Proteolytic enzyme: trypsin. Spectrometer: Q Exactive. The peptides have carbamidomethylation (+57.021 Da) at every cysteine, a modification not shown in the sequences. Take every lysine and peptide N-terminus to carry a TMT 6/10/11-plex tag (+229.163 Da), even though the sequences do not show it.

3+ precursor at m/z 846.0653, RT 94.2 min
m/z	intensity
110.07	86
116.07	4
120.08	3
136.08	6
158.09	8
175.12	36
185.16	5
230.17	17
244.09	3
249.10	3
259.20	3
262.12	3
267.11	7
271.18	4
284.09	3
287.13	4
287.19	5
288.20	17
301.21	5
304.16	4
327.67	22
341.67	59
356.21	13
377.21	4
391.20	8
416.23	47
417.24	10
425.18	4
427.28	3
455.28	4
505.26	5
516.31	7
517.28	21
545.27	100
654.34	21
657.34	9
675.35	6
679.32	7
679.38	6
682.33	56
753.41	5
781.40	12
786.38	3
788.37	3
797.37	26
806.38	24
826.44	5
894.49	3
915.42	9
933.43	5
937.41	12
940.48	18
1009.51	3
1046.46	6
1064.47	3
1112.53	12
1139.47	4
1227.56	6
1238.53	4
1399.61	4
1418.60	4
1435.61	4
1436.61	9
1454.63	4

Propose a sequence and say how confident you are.
* ADEHVIDQGDDGDNFYVIER [99%]

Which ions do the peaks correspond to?
110.07 is imm H | 120.08 is imm F | 136.08 is imm Y | 158.09 is y1-NH3 | 175.12 is y1 | 230.17 is tag ion | 244.09 is internal-DQ | 249.10 is internal-EH-H2O | 262.12 is internal-NF | 267.11 is internal-EH | 287.13 is y2-NH3 | 301.21 is b1 | 304.16 is y2 | 341.67 is b4^2+ | 391.20 is b5^2+ | 416.23 is b2 | 417.24 is y3 | 425.18 is internal-NFY | 505.26 is b7^2+ | 516.31 is y4 | 517.28 is a3 | 545.27 is b3 | 654.34 is a4 | 679.38 is y5 | 682.33 is b4 | 753.41 is a5 | 781.40 is b5 | 826.44 is y6 | 894.49 is b6 | 940.48 is y7 | 1009.51 is b7 | 1112.53 is y9 | 1227.56 is y10 | 1399.61 is y12

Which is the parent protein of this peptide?
cAMP-dependent protein kinase type II-alpha regulatory subunit (PRKAR2A, P13861), residues 162 to 181.